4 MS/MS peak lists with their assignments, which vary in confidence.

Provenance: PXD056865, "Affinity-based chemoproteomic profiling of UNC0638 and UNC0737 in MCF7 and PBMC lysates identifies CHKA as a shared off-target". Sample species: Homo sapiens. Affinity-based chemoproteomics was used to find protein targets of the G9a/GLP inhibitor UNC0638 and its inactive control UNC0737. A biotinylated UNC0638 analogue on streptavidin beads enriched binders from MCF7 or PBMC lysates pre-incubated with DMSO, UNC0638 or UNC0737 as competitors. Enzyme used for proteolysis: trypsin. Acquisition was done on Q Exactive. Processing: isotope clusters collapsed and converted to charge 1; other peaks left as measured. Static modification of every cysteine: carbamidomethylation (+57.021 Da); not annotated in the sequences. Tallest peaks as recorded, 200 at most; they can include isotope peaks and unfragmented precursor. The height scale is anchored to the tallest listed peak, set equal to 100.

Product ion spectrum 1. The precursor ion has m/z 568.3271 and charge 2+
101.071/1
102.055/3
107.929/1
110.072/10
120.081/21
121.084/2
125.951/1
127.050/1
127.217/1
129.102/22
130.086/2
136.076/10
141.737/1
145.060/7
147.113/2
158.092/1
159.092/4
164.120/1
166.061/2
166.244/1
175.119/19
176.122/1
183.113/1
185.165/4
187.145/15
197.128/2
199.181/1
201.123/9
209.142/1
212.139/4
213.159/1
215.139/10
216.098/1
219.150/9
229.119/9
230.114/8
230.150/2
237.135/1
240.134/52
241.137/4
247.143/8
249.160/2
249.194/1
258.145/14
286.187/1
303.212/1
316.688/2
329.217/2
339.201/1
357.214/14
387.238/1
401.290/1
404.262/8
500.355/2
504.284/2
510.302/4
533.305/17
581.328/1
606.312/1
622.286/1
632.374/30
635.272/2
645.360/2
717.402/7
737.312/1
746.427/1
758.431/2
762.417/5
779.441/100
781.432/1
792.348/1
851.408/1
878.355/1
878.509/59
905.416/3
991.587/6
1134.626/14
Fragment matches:
mz,ion
102.055,immonium E
120.081,immonium F
121.084,immonium F isotope
145.060,b1
158.092,y1-NH3
175.119,y1
176.122,y1 isotope
185.165,internal-IV-CO
201.123,internal-VE-CO
213.159,internal-IV
219.150,internal-VF-CO
229.119,internal-VE
230.150,a2
240.134,b2-H2O
241.137,b2-H2O isotope
247.143,internal-VF
258.145,b2
286.187,y2-NH3
303.212,y2
316.688,y5^2+
329.217,a3
339.201,b3-H2O
357.214,b3
387.238,y3-NH3
404.262,y3
504.284,b4
533.305,y4
632.374,y5
762.417,y6-NH3
779.441,y6
878.509,y7
991.587,y8
Candidates: {"[Carbamyl]-TIVFVETKR": 0.90}
Formula: C51H86N14O15
Backbone bonds with an ion: 8 of 8

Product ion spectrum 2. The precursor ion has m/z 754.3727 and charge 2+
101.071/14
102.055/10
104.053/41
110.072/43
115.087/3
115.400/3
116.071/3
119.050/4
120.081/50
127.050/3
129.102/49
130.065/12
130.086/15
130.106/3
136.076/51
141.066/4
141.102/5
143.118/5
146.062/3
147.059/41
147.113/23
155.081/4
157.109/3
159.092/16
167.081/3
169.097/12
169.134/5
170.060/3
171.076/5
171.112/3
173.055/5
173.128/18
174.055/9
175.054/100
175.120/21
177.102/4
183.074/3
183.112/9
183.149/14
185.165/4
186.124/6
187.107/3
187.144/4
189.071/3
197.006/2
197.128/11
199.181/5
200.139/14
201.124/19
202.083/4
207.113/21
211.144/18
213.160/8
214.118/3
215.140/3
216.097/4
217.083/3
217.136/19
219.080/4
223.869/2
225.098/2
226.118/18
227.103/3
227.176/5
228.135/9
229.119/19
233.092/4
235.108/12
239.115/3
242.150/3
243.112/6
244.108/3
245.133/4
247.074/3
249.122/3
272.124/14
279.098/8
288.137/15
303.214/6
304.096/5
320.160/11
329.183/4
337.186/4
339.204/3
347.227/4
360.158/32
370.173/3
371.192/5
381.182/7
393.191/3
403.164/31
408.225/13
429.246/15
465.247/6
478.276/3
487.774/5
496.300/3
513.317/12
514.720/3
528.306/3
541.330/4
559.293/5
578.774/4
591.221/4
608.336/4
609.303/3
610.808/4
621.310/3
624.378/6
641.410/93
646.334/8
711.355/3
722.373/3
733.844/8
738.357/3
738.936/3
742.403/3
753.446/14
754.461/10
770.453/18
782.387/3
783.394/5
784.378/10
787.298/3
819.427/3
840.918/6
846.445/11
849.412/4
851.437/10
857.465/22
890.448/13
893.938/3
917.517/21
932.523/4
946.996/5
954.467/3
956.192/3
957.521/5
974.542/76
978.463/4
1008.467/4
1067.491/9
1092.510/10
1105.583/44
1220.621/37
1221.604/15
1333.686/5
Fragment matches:
mz,ion
101.071,immonium Q
102.055,immonium E
104.053,immonium M
120.081,immonium F
129.102,y1-H2O
130.086,y1-NH3
130.106,y1-H2O isotope
147.059,a1
147.113,y1
175.054,b1
189.071,internal-MG
201.124,internal-LD-CO
219.080,internal-DM-CO
226.118,internal-PQ
227.103,internal-EP
229.119,internal-LD
242.150,internal-QI
247.074,internal-DM
288.137,b2
303.214,y2
304.096,internal-DMG
339.204,internal-PQI
360.158,internal-LDM
403.164,b3
487.774,y8^2+
591.221,b5
610.808,y10^2+
624.378,y5-NH3
641.410,y5
770.453,y6
917.517,y7
957.521,y8-NH3
974.542,y8
1105.583,y9
1333.686,y11
Candidates: {"[Carbamyl]-MLDMGFEPQIRK": 0.85}
Formula: C65H106N18O19S2
Backbone bonds with an ion: 9 of 11

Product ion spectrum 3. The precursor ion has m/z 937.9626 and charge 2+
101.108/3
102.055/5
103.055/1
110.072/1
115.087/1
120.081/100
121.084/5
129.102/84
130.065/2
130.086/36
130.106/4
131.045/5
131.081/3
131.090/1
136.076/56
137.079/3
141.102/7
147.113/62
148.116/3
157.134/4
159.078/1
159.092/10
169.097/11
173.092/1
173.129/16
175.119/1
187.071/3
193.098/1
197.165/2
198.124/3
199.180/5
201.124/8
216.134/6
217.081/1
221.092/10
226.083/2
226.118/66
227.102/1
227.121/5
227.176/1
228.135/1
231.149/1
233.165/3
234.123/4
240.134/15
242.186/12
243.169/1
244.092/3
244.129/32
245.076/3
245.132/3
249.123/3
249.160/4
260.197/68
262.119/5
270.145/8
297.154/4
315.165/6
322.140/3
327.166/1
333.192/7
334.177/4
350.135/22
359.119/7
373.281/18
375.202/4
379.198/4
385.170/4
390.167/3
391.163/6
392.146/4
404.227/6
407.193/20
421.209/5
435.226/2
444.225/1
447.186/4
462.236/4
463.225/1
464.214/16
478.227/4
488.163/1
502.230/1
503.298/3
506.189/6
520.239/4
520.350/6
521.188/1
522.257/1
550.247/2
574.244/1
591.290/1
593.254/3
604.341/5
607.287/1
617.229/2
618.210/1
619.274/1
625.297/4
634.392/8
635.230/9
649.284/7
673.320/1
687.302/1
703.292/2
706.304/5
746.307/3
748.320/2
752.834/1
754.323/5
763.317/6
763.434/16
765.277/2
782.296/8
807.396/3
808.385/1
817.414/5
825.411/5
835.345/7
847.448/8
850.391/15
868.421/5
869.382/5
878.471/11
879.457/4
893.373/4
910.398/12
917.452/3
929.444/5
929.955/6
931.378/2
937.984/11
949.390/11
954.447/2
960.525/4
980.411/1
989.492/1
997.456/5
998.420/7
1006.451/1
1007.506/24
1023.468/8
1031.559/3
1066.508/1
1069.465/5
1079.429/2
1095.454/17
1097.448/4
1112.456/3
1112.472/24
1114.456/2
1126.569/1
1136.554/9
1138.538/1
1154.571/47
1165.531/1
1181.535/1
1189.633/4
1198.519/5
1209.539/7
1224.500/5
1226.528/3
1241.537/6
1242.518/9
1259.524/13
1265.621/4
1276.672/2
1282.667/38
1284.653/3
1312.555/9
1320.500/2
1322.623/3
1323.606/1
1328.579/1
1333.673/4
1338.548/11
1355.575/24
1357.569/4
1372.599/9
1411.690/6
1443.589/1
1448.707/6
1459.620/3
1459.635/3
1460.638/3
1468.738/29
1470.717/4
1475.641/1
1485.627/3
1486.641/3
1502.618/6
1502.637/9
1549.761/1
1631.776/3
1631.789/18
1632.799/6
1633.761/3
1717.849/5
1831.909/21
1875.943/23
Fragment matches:
mz,ion
101.108,immonium K
102.055,immonium E
120.081,immonium F
121.084,immonium F isotope
129.102,y1-H2O
130.086,y1-NH3
130.106,y1-H2O isotope
131.045,b1
136.076,immonium Y
137.079,immonium Y isotope
147.113,y1
148.116,y1 isotope
159.078,internal-GE-CO
187.071,internal-GE
193.098,internal-YG-CO
199.180,internal-IL-CO
216.134,a2
217.081,internal-ED-CO
221.092,internal-YG
226.083,internal-EN-H2O
226.118,b2-H2O
227.121,b2-H2O isotope
227.176,internal-IL
234.123,internal-NF-CO
242.186,y2-H2O
243.169,y2-NH3
244.092,internal-EN
244.129,b2
245.076,internal-ED
245.132,b2 isotope
260.197,y2
262.119,internal-NF
297.154,internal-GEK-H2O
315.165,internal-GEK
334.177,internal-IYG
350.135,internal-YGE
359.119,internal-DEN
373.281,y3
375.202,internal-NFI
379.198,a3
391.163,internal-ENF
392.146,internal-FED
407.193,b3
462.236,internal-GEKF
464.214,b4
478.227,internal-YGEK
488.163,internal-EDEN
506.189,internal-DENF
520.239,internal-KFED
520.350,y4
521.188,internal-FEDE
593.254,b5
634.392,y5
763.434,y6
807.396,y13-H2O^2+
868.421,b7
929.444,prec-NH3^2+
989.492,y8-H2O
997.456,b8
1007.506,y8
1095.454,b9-NH3
1136.554,y9-H2O
1154.571,y9
1224.500,b10-NH3
1241.537,b10
1282.667,y10
1338.548,b11-NH3
1355.575,b11
1468.738,y12
1485.627,b12-NH3
1486.641,b12-NH3 isotope
1502.637,b12
1631.789,y13
1632.799,y13 isotope
Candidates: {"[Carbamyl]-SIYGEKFEDENFILK": 0.90}
Formula: C86H127N19O28
Backbone bonds with an ion: 14 of 14

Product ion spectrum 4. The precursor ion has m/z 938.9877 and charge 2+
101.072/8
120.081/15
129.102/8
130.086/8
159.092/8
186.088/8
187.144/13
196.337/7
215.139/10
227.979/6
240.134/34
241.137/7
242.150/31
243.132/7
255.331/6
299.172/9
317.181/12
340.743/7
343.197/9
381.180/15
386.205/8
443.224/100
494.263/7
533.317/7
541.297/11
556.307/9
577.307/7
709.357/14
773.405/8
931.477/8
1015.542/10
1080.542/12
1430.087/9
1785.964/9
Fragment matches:
mz,ion
101.072,immonium Q
129.102,y1-H2O
130.086,y1-NH3
186.088,internal-QG
215.139,internal-LE-CO
240.134,b2-H2O
241.137,b2-H2O isotope
242.150,internal-LQ
243.132,internal-LE
299.172,internal-LQG
317.181,y3-CH4SO
381.180,y3
386.205,b3
443.224,b4
494.263,y4
556.307,b5
709.357,y6
1015.542,y9-CH4SO
Candidates: {"[Carbamyl]-TLQGLEIELQSQLSM[Oxidation]K": 0.35, "[Carbamyl]-TIQGLEIELQSQLSM[Oxidation]K": 0.05}
Leucine and isoleucine cannot be told apart here.